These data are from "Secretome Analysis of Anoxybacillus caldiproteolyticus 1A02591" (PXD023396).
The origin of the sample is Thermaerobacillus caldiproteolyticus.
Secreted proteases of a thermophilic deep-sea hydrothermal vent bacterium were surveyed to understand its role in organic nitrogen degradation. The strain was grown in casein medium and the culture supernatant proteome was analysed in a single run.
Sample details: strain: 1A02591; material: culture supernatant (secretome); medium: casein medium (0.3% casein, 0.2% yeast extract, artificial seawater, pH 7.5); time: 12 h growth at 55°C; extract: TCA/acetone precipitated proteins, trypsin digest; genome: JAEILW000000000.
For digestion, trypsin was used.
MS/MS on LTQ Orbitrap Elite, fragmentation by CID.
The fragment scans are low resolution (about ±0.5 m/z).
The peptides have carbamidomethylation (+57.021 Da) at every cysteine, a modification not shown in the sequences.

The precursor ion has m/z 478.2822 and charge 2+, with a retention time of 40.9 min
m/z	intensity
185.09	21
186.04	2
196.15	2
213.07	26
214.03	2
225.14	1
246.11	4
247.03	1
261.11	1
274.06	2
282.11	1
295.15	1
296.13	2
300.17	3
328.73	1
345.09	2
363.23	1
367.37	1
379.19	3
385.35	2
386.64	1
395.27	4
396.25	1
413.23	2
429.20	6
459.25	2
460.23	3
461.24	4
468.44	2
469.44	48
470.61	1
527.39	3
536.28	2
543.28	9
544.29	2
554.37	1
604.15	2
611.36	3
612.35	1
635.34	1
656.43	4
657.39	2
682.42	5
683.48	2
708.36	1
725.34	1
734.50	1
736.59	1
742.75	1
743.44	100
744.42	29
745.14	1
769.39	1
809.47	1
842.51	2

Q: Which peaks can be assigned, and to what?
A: 429.20 = y4+; 543.28 = y5+; 656.43 = y6+; 743.44 = y7+; 842.51 = y8+; 213.07 = b2+; 300.17 = b3+; 527.39 = b5+; 196.15 = b2-NH3+; 395.27 = b4-H2O+; 185.09 = a2+; 469.44 = parent-H2O++; 396.25 = b4-H2O+ isotope; 544.29 = y5+ isotope; 657.39 = y6+ isotope; 744.42 = y7+ isotope

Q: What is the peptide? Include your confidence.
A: IVSINPANK (99%)

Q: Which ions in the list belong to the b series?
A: b2, b3 and b5.

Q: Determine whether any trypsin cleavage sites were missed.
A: Zero.

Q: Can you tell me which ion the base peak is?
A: The peak at m/z 743.44 is assigned to y7+, which represents the last 7 residues (SINPANK), charge 1+.